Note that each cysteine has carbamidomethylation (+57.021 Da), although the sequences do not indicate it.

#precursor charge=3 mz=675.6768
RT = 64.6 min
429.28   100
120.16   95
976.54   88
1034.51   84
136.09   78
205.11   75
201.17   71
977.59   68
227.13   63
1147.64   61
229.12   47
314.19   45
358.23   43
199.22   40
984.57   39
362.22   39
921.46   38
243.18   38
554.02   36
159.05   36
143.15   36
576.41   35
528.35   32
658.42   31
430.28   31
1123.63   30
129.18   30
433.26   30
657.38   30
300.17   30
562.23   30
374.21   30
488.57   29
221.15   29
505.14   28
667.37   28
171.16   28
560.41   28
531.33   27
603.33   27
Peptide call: QFAEQSDIPTYSGLLDLK, 90%
Error: -0.8 ppm
Intensity explained: 18%
Observed mass: 2024.009 Da
Order not shown by the fragments: Q1-I8, T10-S12, G13-L14, L15-K18
Fragment ions: 120.16 -> immonium F; 129.18 -> y1-18; 136.09 -> immonium Y; 488.57 -> y4; 505.14 -> y9^2; 554.02 -> y10^2; 658.42 -> y6

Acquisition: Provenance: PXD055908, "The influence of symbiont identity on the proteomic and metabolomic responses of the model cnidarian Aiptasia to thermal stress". Origin (species): Exaiptasia diaphana. The sample: material: host tissue fraction (symbionts removed). The protease here was trypsin. Instrument = Orbitrap Fusion Lumos; fragmentation = HCD. MS2 resolution: low (0.5 m/z tolerance).